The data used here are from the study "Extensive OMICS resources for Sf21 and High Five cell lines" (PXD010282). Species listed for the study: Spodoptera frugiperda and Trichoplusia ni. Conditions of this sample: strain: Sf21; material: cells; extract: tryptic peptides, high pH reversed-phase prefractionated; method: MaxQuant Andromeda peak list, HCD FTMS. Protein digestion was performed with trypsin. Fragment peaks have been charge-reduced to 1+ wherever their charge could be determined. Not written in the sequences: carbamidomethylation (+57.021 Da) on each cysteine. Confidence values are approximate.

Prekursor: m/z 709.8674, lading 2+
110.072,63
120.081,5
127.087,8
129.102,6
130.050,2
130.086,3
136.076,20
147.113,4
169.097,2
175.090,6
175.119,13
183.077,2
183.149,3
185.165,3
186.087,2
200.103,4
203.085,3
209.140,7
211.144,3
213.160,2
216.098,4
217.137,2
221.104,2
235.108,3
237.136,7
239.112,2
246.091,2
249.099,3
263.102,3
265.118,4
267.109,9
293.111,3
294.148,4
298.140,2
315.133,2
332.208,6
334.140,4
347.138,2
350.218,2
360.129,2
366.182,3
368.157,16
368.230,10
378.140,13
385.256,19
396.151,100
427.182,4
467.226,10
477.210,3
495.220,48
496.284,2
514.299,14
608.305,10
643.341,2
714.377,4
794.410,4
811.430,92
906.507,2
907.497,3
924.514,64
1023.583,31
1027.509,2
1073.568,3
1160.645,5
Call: [Acetyl]-SEHVLPAEEPIR
Chance of being right: 99%
Theoretical neutral mass: 1417.7201 Da
Precursor mass error: +0.1 ppm
Share of listed intensity explained: 83%
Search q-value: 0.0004
Residues whose order the peaks leave open: P10-I11
Peak labels: 175.119 is y1+; 385.256 is y3+; 514.299 is y4+; 643.341 is y5+; 714.377 is y6+; 811.430 is y7+; 924.514 is y8+; 1023.583 is y9+; 1160.645 is y10+; 130.050 is b1+; 396.151 is b3+; 495.220 is b4+; 608.305 is b5+; 368.230 is y3-NH3+; 496.284 is y4-H2O+; 794.410 is y7-NH3+; 906.507 is y8-H2O+; 378.140 is b3-H2O+; 477.210 is b4-H2O+; 368.157 is a3+; 467.226 is a4+; 169.097 is PA internal; 183.149 is LP-CO internal; 185.165 is VL-CO internal; 209.140 is HV-CO internal; 211.144 is LP internal; 213.160 is VL internal; 237.136 is HV internal; 239.112 is EH-CO internal; 249.099 is EH-H2O internal; 267.109 is EH internal; 298.140 is PAE internal; 350.218 is HVL internal; 427.182 is PAEE internal; 110.072 is imm. H